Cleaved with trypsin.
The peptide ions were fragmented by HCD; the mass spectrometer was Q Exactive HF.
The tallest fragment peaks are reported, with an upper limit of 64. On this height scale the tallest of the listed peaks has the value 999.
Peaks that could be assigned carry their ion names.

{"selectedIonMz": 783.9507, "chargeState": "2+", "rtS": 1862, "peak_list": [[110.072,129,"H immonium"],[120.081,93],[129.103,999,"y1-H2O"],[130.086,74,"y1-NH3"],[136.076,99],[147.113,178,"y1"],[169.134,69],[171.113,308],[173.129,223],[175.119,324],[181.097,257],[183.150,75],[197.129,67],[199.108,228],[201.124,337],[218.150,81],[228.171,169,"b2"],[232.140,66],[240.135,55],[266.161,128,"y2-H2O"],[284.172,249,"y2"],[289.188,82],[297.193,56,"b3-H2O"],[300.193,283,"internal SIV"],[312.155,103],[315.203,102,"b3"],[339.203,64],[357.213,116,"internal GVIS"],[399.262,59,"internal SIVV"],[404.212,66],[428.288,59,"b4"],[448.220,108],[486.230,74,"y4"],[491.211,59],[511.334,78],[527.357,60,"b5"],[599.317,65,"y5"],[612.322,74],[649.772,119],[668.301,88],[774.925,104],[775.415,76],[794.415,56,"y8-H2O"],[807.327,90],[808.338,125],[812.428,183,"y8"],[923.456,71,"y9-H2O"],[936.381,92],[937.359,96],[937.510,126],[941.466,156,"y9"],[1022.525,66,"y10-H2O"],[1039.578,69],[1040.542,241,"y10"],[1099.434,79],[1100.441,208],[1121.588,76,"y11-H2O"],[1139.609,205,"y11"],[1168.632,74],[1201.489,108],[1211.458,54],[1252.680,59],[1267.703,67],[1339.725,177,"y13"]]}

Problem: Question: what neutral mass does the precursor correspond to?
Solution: 1565.887 Da, calculated as (m/z − 1.00728) × 2.

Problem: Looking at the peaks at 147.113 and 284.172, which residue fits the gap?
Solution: The interval measures 137.059 and matches histidine (H), residue mass 137.059.

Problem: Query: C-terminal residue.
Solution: Lysine, i.e. K.

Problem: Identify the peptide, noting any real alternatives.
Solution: VKSIVVEGGVISDHK - very high

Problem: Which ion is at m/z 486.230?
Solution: You are looking at y4 at m/z 486.230, which corresponds to the last 4 residues (SDHK), charge 1+.

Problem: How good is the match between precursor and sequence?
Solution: Calculated m/z: 783.9461; error: +5.8 ppm.

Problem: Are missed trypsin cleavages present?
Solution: 1 skipped, after K2.